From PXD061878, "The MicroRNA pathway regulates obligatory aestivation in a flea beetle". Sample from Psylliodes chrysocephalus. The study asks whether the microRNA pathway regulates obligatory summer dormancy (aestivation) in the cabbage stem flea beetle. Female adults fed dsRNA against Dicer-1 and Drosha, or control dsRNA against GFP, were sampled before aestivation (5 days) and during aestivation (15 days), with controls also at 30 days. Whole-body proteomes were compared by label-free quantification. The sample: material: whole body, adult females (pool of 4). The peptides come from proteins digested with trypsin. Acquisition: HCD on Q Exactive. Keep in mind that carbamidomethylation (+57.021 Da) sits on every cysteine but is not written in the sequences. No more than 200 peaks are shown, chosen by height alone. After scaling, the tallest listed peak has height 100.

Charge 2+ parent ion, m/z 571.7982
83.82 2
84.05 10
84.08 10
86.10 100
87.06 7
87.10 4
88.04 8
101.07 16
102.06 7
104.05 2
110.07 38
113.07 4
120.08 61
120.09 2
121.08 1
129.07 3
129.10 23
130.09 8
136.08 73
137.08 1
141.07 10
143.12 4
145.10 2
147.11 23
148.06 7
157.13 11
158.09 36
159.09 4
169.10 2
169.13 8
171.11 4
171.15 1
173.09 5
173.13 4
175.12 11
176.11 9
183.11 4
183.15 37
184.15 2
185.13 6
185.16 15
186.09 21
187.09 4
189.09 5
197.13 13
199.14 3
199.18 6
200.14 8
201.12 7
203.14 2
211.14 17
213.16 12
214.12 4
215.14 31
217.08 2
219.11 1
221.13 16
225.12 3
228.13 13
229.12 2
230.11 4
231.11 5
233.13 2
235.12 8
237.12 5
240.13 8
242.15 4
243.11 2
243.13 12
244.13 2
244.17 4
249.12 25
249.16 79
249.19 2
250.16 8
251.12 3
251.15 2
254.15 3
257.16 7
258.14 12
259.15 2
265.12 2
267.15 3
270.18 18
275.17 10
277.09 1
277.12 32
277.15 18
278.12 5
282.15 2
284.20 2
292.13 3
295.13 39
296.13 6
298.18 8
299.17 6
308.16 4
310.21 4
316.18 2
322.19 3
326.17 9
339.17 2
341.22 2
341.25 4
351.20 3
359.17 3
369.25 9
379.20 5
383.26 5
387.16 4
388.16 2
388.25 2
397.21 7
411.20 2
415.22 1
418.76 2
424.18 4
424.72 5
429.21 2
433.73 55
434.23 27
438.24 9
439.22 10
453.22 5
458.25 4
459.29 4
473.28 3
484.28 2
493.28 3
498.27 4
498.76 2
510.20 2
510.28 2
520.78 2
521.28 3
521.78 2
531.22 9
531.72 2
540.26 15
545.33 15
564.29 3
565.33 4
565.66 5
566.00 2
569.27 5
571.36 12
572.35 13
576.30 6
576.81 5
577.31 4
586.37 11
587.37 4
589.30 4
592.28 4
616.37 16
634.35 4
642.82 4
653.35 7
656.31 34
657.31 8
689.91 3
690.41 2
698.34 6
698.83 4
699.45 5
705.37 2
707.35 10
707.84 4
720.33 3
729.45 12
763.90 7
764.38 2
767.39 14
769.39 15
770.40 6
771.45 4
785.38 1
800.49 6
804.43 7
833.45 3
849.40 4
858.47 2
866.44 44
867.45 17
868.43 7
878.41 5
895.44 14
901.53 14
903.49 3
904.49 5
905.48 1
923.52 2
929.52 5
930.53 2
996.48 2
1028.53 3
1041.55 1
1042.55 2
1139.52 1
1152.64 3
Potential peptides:
1. LYPLSMYQK (confidence 99%)
PTMs: none; Mass error: -2.0 ppm; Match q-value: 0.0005; Taxon: Psylliodes chrysocephalus; Measured neutral mass: 1141.582 Da; Order not fixed by the main ion series: L1-Y2
Peak annotations: 84.05 -> imm Q-NH3 | 84.08 -> imm K-NH3 | 86.10 -> imm L/I | 87.10 -> imm L/I iso1 | 101.07 -> imm Q | 104.05 -> imm M | 129.10 -> y1-H2O | 130.09 -> y1-NH3 | 136.08 -> imm Y | 137.08 -> imm Y iso1 | 147.11 -> y1 | 249.16 -> a2 | 250.16 -> a2 iso1 | 257.16 -> y2-H2O | 258.14 -> y2-NH3 | 259.15 -> y2-NH3 iso1 | 275.17 -> y2 | 277.15 -> b2 | 298.18 -> PLS internal | 424.72 -> y7-H2O++ | 429.21 -> PLSM internal | 433.73 -> y7++ | 434.23 -> y7++ iso1 | 438.24 -> y3 | 569.27 -> y4 | 592.28 -> PLSMY internal | 656.31 -> y5 | 657.31 -> y5 iso1 | 705.37 -> b6 | 769.39 -> y6 | 770.40 -> y6 iso1 | 866.44 -> y7 | 867.45 -> y7 iso1 | 868.43 -> b7 | 996.48 -> b8